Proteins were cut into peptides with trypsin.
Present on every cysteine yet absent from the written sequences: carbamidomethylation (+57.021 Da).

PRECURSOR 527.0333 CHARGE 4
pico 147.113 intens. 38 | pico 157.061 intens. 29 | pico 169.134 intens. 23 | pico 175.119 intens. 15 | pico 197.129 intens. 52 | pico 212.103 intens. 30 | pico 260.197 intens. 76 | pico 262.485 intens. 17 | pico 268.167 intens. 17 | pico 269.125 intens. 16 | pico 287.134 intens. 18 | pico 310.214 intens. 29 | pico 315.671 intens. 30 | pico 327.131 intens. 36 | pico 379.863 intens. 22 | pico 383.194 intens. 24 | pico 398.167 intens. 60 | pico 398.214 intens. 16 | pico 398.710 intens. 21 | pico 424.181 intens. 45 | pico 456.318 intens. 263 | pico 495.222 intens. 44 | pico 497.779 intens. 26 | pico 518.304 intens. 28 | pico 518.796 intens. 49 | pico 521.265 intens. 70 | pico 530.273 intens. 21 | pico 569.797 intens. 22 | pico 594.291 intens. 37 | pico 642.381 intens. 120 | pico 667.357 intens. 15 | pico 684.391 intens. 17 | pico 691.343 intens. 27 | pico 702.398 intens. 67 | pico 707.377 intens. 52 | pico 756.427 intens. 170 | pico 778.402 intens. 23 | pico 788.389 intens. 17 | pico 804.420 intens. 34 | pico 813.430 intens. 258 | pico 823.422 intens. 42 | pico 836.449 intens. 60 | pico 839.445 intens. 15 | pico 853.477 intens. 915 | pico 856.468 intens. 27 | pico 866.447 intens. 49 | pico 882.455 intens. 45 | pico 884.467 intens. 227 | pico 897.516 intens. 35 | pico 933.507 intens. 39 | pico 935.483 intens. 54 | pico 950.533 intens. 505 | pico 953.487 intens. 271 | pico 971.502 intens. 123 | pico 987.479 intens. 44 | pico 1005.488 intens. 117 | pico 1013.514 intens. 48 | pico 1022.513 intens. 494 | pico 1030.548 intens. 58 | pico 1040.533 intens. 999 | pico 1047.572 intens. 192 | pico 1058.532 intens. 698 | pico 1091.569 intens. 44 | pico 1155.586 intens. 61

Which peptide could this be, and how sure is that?
KRGGQGTQASSPPPNDAPVIK
Certainty: firm, 99%

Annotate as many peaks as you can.
147.113  y1
169.134  internal PV-CO
197.129  internal PV
212.103  internal PN
260.197  y2
268.167  internal APV
269.125  internal QGT-H2O
287.134  internal QGT
310.214  internal PVI
327.131  internal PND
383.194  internal DAPV
398.167  internal PNDA
398.214  b8-H2O++
398.710  b8-NH3++
424.181  internal PPND
456.318  y4
495.222  internal PPNDA
594.291  internal PNDAPV
642.381  y6
667.357  b7-H2O
756.427  y7
813.430  b8
836.449  y8-NH3
853.477  y8
882.455  y18++
884.467  b9
933.507  y9-NH3
950.533  y9
953.487  b10-H2O
971.502  b10
1030.548  y10-NH3
1040.533  b11-H2O
1047.572  y10
1058.532  b11
1155.586  b12